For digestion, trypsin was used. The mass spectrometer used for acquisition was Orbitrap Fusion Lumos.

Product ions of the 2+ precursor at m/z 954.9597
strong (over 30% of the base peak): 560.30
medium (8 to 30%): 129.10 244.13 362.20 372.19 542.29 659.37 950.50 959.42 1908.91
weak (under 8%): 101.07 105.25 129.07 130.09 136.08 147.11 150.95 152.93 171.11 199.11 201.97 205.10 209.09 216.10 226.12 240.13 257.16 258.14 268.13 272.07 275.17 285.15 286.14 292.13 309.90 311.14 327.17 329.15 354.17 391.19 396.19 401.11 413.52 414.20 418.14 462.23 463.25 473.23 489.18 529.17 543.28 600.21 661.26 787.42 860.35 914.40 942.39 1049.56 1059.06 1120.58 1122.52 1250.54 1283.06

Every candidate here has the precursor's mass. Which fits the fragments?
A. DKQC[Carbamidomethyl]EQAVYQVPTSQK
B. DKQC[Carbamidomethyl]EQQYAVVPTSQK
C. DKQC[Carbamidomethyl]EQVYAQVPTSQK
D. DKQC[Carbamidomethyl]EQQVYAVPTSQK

Answer: A (DKQC[Carbamidomethyl]EQAVYQVPTSQK).

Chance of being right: 0.99
Assignments:
ion	m/z
y1+	147.11
y2+	275.17
y3+	362.20
y4+	463.25
y5+	560.30
y6+	659.37
y7+	787.42
y8+	950.50
y9+	1049.56
y10+	1120.58
b2+	244.13
b3+	372.19
b5+	661.26
b7+	860.35
b8+	959.42
b10+	1250.54
y1-H2O+	129.10
y1-NH3+	130.09
y2-H2O+	257.16
y2-NH3+	258.14
y5-H2O+	542.29
y5-NH3+	543.28
b2-H2O+	226.12
b3-H2O+	354.17
b8-NH3+	942.39
prec+	1908.91
internal AV	171.11
internal PT	199.11
internal SQ	216.10
internal PTS-H2O	268.13
internal PTS	286.14
internal YQ	292.13
internal EQA	329.15
internal PTSQ	414.20
internal QC[Carbamidomethyl]E	418.14
internal QAVY	462.23
internal C[Carbamidomethyl]EQA	489.18
imm. Q	101.07
imm. Y	136.08